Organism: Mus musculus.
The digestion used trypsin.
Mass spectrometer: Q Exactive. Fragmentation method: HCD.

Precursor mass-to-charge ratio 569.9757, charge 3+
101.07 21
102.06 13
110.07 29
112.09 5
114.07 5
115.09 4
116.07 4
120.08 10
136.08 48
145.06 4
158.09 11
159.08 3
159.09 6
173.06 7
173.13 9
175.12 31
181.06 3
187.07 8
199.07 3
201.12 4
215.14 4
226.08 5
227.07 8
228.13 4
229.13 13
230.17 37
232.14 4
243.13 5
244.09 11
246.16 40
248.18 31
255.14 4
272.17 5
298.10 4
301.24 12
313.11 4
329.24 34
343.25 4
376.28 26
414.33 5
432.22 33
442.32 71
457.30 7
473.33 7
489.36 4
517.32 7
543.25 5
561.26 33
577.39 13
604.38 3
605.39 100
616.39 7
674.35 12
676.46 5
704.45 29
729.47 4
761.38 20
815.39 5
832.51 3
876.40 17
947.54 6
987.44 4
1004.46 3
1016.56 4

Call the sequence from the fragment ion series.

Precursor neutral mass is 1706.905 Da (m/z 569.9757, charge state 3+).

y ladder from the C-terminus, baseline water + proton = 19.018:
y1 175.12: +156.10 = R
y2 246.16: +71.04 = A
y(n) 432.22: +186.06 = possibly W, or A + D, or E + G
y(n) 561.26: +129.04 = E
y(n) 674.35: +113.09 = L/I
y(n) 761.38: +87.03 = S
y(n) 876.40: +115.02 = D
y(n) 1004.46: +128.06 = Q
What remains between the final y ion and the whole peptide (MH+)? 703.45 = a gap (residues unknown)

From a start of one proton (1.007), the b ions read from the N-terminal end:
b1 329.24: +328.23 = V with the terminal +229.16
b2 442.32: +113.08 = L/I
b3 605.39: +163.07 = Y
b4 704.45: +99.06 = V
b5 832.51: +128.06 = Q
b6 947.54: +115.03 = D

These singly charged ions give only part of the sequence: (+229.16)-VLYVQDSLE(186.06 Da)AR. I and L are not distinguished.

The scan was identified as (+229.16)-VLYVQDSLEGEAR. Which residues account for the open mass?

186.06 = GE (calculated 186.064)
Calculated mass 1706.904 Da; observed 1706.905 Da.

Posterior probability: 0.99
Peak annotations: 101.07 Imm-Q; 102.06 Imm-E; 112.09 Imm-R-NH3; 136.08 Imm-Y; 158.09 y_1-NH3; 159.08 internal-EG-CO; 173.13 internal-SL-CO; 175.12 y_1; 187.07 internal-EG; 201.12 internal-SL; 215.14 internal-LE-CO; 228.13 internal-VQ; 229.13 y_2-NH3; 230.17 whole tag; 243.13 internal-LE; 244.09 internal-QD; 246.16 y_2; 301.24 a_1; 329.24 b_1; 414.33 a_2; 432.22 y_4; 442.32 b_2; 543.25 y_5-H2O; 561.26 y_5; 577.39 a_3; 605.39 b_3; 674.35 y_6; 676.46 a_4; 704.45 b_4; 761.38 y_7; 832.51 b_5; 876.40 y_8; 947.54 b_6; 987.44 y_9-NH3; 1004.46 y_9; 1016.56 b_7-H2O